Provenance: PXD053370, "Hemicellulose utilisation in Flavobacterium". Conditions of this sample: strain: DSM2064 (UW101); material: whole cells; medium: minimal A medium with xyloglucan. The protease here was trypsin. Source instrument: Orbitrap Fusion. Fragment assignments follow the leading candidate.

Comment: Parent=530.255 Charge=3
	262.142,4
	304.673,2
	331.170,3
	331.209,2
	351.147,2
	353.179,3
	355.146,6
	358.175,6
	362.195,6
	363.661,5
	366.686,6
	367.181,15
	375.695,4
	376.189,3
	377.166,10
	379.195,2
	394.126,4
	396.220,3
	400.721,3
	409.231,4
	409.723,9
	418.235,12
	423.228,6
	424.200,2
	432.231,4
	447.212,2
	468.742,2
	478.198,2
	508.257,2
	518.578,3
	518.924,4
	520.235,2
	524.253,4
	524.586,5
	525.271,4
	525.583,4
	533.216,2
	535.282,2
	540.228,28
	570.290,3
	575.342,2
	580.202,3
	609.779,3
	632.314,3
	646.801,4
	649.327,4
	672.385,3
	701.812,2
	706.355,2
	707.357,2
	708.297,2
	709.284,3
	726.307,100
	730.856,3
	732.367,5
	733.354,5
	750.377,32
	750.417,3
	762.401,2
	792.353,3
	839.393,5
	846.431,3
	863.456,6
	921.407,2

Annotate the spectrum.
{"262.142": "y2", "377.166": "y3", "540.228": "y4", "726.307": "y5", "363.661": "y5++", "839.393": "y6", "535.282": "b4", "649.327": "b5", "750.377": "b6", "375.695": "b6++", "863.456": "b7", "432.231": "b7++", "525.271": "b8++", "708.297": "y5-H2O", "709.284": "y5-NH3", "355.146": "y5-NH3++", "632.314": "b5-NH3", "732.367": "b6-H2O", "733.354": "b6-NH3", "366.686": "b6-H2O++", "367.181": "b6-NH3++", "846.431": "b7-NH3", "423.228": "b7-H2O++", "524.253": "precursor-H2O+++", "524.586": "precursor-NH3+++", "394.126": "int YDD", "580.202": "int WYDD"}

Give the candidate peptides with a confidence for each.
{"KKDYNTIWYDDK": 0.90}

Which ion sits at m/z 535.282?
mz=535.282; ion=b4; description=the first 4 residues (KKDY), charge 1+

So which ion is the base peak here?
m/z 726.307 is due to y5, that is, the last 5 residues (WYDDK), charge 1+.

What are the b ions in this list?
b4, b5, b6, b7 and b8.

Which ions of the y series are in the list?
y2, y3, y4, y5 and y6.